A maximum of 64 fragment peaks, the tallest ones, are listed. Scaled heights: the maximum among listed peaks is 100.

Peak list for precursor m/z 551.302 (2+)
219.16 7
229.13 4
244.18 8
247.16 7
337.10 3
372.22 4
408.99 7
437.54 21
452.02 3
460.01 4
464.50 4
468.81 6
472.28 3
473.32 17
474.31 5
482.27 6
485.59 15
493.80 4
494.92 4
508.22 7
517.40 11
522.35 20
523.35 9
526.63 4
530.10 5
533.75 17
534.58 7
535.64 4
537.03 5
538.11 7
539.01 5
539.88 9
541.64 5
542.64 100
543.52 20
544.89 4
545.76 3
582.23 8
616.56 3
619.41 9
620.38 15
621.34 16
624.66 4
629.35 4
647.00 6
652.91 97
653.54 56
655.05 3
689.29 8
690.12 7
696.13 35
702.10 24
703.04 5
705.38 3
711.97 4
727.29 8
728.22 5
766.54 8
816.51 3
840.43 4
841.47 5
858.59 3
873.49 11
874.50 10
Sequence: LDGPVFTQPK, very strong
Mods: none; Molecular formula: C51H80N12O15; Monoisotopic mass: 1100.5866 Da; Intensity explained: 29%; Bond coverage: 6 of 9; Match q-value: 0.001; From protein: Protocadherin Fat 4 (FAT4, Q6V0I7); Location: 1624-1633; Taxon: Homo sapiens; Neutral mass: 1100.589 Da; Residues the ladder does not order: L1-D2, P4-V5, P9-K10
Explained peaks:
244.18,y2
372.22,y3
473.32,y4
620.38,y5
816.51,y7
873.49,y8
437.54,y8²⁺
229.13,b2
482.27,b5
629.35,b6
858.59,b8
840.43,b8-H2O
841.47,b8-NH3
542.64,precursor-H2O²⁺
474.31,y4 iso1

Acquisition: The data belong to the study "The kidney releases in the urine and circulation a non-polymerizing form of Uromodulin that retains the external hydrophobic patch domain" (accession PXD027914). Taxonomy: Homo sapiens. Sample details: method: Orbitrap Fusion Lumos, trypsin digest, CID. The proteins had been digested by trypsin. Peptides were fragmented with CID. Fragments were measured at unit resolution, so match them within 0.5 m/z.